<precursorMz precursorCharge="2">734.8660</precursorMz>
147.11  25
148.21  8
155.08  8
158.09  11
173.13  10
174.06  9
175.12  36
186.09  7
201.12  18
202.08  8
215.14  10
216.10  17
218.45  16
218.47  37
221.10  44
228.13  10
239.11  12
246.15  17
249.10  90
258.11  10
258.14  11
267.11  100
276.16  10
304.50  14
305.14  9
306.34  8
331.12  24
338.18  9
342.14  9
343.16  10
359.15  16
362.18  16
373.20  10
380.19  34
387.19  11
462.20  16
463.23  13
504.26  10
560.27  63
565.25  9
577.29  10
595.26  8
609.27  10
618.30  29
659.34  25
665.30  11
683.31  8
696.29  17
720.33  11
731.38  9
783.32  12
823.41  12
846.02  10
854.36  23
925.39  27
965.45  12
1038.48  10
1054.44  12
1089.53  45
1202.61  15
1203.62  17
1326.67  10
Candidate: EHLTEQINVEEK
Estimated confidence: 99%
Modifications: none; Monoisotopic mass: 1467.7205 Da; Error: -2.1 ppm; Explained intensity: 41%; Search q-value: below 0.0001; Source protein: PHD finger protein 3 (PHF3, Q92576); Location: 1689-1700; Measured neutral mass: 1467.717 Da
Fragment assignments: 147.11 y1, 239.11 a2, 249.10 b2-18, 258.14 y2-18, 267.11 b2, 276.16 y2, 359.15 internal TEQ, 362.18 b3-18, 380.19 b3, 387.19 y3-18, 463.23 b4-18, 504.26 y4, 618.30 y5, 720.33 b6-18, 731.38 y6, 965.45 b8, 1089.53 y9, 1202.61 y10

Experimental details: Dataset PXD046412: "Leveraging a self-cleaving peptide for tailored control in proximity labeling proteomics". The analysed material came from Homo sapiens. Sample details: material: cells; extract: streptavidin pull-down of biotinylated proteins. The sample was digested using trypsin. Spectra from Q Exactive HF. Charge deconvolution was applied to those fragments whose charge was readable.